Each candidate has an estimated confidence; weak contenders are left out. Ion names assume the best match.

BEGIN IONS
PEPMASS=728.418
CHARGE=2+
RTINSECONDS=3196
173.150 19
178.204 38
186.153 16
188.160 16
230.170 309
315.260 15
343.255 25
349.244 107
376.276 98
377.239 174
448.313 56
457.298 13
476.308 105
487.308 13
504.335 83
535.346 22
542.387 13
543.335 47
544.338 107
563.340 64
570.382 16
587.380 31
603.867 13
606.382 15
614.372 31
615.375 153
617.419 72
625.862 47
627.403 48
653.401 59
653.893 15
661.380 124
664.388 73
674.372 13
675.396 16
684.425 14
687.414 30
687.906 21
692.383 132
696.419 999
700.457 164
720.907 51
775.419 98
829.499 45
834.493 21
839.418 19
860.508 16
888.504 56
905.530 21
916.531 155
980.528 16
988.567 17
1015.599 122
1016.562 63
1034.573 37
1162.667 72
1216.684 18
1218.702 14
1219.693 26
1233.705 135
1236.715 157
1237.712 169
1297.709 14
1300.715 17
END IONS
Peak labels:
  696.42 parent-CH4SO²⁺
  230.17 whole tag
  377.24 b(1)
  700.46 y(4)-CH4SO
  916.53 y(6)-CH4SO
  692.38 b(4)
  1015.60 y(7)-CH4SO
  349.24 a(1)
  476.31 b(2)
  775.42 b(5)-CH4SO
  376.28 y(1)
  504.34 y(2)
  664.39 a(4)
  617.42 y(3)
  563.34 b(3)
  1016.56 b(7)-CH4SO
  888.50 b(6)-CH4SO
  448.31 a(2)
  829.50 y(5)-CH4SO
  535.35 a(3)
  839.42 b(5)
  980.53 y(6)
  487.31 y(2)-NH3
  674.37 b(4)-H2O
Plausible peptides:
1) (tmt)-FVSEM(ox)LQK(tmt), probability 0.99
Modified residues: a TMT 6/10/11-plex tag on the N-terminus, oxidation on M5 and a TMT 6/10/11-plex tag on K8
Share of listed intensity explained: 64%
Cleavages seen: 7 of 7
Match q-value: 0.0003
Precursor neutral mass: 1454.821 Da

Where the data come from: Organism(s): Mus musculus. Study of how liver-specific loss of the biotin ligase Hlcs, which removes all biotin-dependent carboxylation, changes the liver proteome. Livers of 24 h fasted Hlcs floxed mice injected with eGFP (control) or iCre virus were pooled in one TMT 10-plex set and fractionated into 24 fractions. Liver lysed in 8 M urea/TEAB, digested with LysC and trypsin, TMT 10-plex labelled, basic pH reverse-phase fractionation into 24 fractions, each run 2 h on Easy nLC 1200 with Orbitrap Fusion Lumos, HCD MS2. The sample: run type: fraction series; material: liver; genotype: Hlcs floxed; time: 24 h fasted; tmt mix: eGFP-injected control and iCre-injected Hlcs liver knockout; fraction: 8. The sample was digested using trypsin. Fragment spectra were generated by HCD and measured on Orbitrap Fusion Lumos.